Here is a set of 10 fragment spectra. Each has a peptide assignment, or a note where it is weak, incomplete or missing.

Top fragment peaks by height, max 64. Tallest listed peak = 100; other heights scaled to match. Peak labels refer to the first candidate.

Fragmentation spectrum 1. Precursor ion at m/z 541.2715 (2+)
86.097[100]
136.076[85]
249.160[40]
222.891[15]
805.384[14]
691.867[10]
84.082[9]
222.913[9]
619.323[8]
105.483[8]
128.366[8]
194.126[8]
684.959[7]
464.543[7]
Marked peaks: 619.323 [y5], 805.384 [y7 +AD], 249.160 [a2], 86.097 [immonium L/I], 136.076 [immonium Y]
Leading candidate: LYADMEALR, probability 90%
Modifications: none | Elemental formula: C47H76N12O15S | Error: +1.0 ppm

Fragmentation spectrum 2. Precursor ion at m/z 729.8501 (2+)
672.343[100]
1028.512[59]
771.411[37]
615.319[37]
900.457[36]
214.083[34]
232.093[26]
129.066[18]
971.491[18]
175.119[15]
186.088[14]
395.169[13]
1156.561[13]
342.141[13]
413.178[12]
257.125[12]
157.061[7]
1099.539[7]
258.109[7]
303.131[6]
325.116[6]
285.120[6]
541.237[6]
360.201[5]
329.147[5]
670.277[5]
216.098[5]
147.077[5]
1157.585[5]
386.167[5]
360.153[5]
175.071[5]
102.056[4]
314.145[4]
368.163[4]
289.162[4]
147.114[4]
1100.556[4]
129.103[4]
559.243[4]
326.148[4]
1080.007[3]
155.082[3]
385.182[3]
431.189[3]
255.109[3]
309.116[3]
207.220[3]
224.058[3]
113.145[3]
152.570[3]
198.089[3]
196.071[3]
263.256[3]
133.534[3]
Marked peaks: 175.119 [y1 +R], 289.162 [y2 +N], 360.201 [y3 +A], 615.319 [y6 +PSA], 672.343 [y7 +G], 771.411 [y8 +V], 900.457 [y9 +E], 971.491 [y10 +A], 1028.512 [y11 +G], 1099.539 [y12 +A], 1156.561 [y13 +G], 175.071 [b2 +SS], 232.093 [b3 +G], 303.131 [b4 +A], 360.153 [b5 +G], 431.189 [b6 +A], 559.243 [b8 +GA], 157.061 [b2-H2O], 214.083 [b3-H2O], 285.120 [b4-H2O], 342.141 [b5-H2O], 413.178 [b6-H2O], 541.237 [b8-H2O], 670.277 [b9-H2O], 147.077 [a2], 129.066 [int(GA)], 155.082 [int(GP)], 186.088 [int(AN)], 198.089 [int(SGA-H2O)], 216.098 [int(SGA)], 257.125 [int(AAN)], 258.109 [int(GAE)], 329.147 [int(AGAE)], 102.056 [immonium E]
Leading candidate: SSGAGAGAEVGPSAANR, probability 99%
Modifications: none | Elemental formula: C57H95N21O24 | Error: -0.2 ppm

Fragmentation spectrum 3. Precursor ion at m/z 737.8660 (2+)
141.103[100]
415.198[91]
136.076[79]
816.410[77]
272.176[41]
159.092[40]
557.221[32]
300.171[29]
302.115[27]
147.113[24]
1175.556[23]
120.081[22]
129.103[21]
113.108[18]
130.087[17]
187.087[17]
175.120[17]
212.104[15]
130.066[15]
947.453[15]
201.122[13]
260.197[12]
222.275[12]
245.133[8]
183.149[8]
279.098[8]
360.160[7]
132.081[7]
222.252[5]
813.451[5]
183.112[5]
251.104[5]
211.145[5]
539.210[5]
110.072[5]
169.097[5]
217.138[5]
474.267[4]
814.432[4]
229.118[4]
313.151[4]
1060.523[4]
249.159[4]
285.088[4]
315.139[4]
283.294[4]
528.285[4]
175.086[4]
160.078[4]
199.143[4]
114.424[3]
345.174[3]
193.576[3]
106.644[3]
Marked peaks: 147.113 [y1 +K], 260.197 [y2 +I], 816.410 [y7], 947.453 [y8 +M], 1060.523 [y9 +L], 1175.556 [y10 +D], 300.171 [b2 +IW], 415.198 [b3 +D], 528.285 [b4 +L], 129.103 [y1-H2O], 130.087 [y1-NH3], 272.176 [a2], 201.122 [int(DL-CO)], 212.104 [int(PN)], 217.138 [int(LM-CO)], 229.118 [int(DL)], 245.133 [int(LM)], 302.115 [int(WD)], 313.151 [int(PNT)], 360.160 [int(DLM)], 557.221 [int(PNTED)], 159.092 [immonium W]
Leading candidate: IWDLMPNTEDIK, probability 99%
Modifications: none | Elemental formula: C66H103N15O21S | Error: +0.1 ppm

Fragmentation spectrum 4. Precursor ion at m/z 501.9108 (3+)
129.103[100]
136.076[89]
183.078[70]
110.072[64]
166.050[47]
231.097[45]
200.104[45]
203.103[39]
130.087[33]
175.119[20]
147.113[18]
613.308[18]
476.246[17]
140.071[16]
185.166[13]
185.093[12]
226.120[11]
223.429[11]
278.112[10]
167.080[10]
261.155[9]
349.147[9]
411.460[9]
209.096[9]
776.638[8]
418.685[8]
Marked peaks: 147.113 [y1 +K], 261.155 [y2 +N], 476.246 [y4 +NT], 613.308 [y5 +H], 200.104 [b2 +AQ], 129.103 [y1-H2O], 130.087 [y1-NH3], 183.078 [b2-NH3], 203.103 [int(TE-CO)], 231.097 [int(TE)], 278.112 [int(YN)], 110.072 [immonium H], 136.076 [immonium Y]
Leading candidate: AQTEYNALHNTNK, probability 90%
Modifications: none | Elemental formula: C63H98N20O23 | Error: -0.5 ppm

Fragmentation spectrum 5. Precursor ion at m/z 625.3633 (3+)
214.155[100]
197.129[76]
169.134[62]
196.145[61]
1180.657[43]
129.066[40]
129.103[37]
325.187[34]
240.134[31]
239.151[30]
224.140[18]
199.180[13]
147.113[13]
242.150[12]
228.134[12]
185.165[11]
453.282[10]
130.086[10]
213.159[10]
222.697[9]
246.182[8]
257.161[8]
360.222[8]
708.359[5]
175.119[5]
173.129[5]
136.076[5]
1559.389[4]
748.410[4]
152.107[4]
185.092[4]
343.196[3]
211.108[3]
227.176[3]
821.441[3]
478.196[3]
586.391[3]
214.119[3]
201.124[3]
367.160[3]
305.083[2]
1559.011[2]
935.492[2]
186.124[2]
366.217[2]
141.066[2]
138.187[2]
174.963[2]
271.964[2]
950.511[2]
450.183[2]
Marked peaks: 147.113 [y1 +K], 246.182 [y2 +V], 360.222 [y3 +N], 586.391 [y5 +LI], 1180.657 [y11], 242.150 [b2 +QI], 129.103 [y1-H2O], 130.086 [y1-NH3], 343.196 [y3-NH3], 224.140 [b2-H2O], 214.155 [a2], 325.187 [int(PVQ)], 367.160 [int(PGPD)], 453.282 [int(PVQK)]
Leading candidate: QIPVQKPGPDEVLINVK, probability 90%
Modifications: none | Elemental formula: C85H144N22O25 | Error: +0.4 ppm

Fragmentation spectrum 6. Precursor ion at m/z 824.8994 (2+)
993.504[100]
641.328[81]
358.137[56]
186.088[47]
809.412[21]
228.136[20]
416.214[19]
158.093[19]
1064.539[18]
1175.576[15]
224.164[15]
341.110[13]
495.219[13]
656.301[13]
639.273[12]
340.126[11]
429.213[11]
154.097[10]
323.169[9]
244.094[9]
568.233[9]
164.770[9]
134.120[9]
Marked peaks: 416.214 [y4], 641.328 [y7 +PGA], 809.412 [y9 +PA], 993.504 [y11 +PS], 1064.539 [y12 +A], 186.088 [b2 +NA], 358.137 [b4 +GD], 656.301 [b7 +VQA], 1175.576 [y13-NH3], 340.126 [b4-H2O], 341.110 [b4-NH3], 568.233 [b6-NH3], 639.273 [b7-NH3], 158.093 [a2], 228.136 [int(VQ)], 244.094 [int(AGD)], 495.219 [int(PGAGPD)]
Leading candidate: NAGDVQAPSPAPGAGPDK, probability 90%
Modifications: none | Elemental formula: C69H109N21O26 | Error: -0.6 ppm

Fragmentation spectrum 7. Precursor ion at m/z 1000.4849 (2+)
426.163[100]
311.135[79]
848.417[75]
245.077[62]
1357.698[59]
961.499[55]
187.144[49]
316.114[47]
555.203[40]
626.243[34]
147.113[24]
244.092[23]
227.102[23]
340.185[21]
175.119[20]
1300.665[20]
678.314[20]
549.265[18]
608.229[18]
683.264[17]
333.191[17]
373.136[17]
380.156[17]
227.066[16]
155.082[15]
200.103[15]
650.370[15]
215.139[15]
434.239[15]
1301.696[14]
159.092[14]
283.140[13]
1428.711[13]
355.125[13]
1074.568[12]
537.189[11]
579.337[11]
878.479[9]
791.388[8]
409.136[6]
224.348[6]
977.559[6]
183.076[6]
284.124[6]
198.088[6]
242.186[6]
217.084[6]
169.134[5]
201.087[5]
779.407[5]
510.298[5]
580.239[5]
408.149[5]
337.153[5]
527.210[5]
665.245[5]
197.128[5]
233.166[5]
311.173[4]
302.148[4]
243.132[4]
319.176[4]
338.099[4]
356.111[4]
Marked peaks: 147.113 [y1 +K], 333.191 [y2 +W], 434.239 [y3 +T], 549.265 [y4 +D], 678.314 [y5 +E], 791.388 [y6 +L], 848.417 [y7 +G], 961.499 [y8 +L], 1074.568 [y9 +I], 1300.665 [y11 +PE], 1357.698 [y12 +G], 1428.711 [y13 +A], 779.407 [y14++ +E], 200.103 [b2 +QA], 183.076 [b2-NH3], 311.135 [b3-NH3], 426.163 [b4-NH3], 555.203 [b5-NH3], 626.243 [b6-NH3], 683.264 [b7-NH3], 155.082 [int(GP)], 201.087 [int(EA)], 215.139 [int(EI-CO)], 227.066 [int(DE-H2O)], 227.102 [int(PE)], 243.132 [int(EI)], 244.092 [int(QD)], 245.077 [int(DE)], 284.124 [int(GPE)], 316.114 [int(DEA)], 340.185 [int(PEI)], 355.125 [int(QDE-H2O)], 373.136 [int(QDE)], 159.092 [immonium W]
Leading candidate: QAQDEAGPEILGLEDTWK, probability 99%
Modifications: none | Elemental formula: C87H134N22O32 | Error: +0.9 ppm

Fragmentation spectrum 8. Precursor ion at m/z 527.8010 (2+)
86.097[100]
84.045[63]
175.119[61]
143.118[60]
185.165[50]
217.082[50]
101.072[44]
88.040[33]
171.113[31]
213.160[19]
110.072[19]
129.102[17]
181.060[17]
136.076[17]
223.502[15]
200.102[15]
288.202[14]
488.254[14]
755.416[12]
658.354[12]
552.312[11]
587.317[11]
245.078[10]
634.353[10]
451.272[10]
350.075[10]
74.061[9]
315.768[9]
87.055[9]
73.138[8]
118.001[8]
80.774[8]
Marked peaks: 175.119 [y1 +R], 488.254 [y5], 587.317 [y6 +V], 658.354 [y7 +A], 755.416 [y8 +P], 213.160 [b2 +VL], 185.165 [a2], 84.045 [immonium Q-NH3], 86.097 [immonium L/I], 101.072 [immonium Q]
Leading candidate: VLSPAVGQGAR, probability 90%
Modifications: none | Elemental formula: C45H79N15O14 | Error: -5.3 ppm

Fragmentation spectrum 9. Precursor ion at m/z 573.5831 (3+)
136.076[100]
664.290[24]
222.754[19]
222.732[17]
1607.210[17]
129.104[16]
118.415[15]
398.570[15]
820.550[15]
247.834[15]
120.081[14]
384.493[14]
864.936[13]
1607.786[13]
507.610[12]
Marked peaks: 664.290 [y6], 120.081 [immonium F], 136.076 [immonium Y]
Leading candidate: RNEFGSSNYGSEESR, probability 60%

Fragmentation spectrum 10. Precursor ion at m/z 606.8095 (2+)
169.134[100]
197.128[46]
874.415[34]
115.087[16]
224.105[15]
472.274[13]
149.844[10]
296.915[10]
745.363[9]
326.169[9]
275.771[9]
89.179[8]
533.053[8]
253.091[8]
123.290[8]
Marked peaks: 472.274 [y4], 745.363 [y7 +DSA], 874.415 [y8 +E], 115.087 [a2], 326.169 [int(PVE)]
Leading candidate: AAPVEDSAPVEK, probability 90%
Modifications: none | Elemental formula: C52H85N13O20 | Error: +0.9 ppm

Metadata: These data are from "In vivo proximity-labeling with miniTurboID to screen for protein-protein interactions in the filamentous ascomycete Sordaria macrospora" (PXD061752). Sample source (organism): Sordaria macrospora. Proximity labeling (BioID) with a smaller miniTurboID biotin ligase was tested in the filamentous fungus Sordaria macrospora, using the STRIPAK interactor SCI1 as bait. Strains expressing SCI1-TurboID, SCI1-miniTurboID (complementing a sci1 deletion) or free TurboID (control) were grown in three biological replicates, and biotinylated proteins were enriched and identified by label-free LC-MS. Proteolytic enzyme: trypsin. MS instrument: Q Exactive HF. Fragment peaks have been charge-reduced to 1+ wherever their charge could be determined.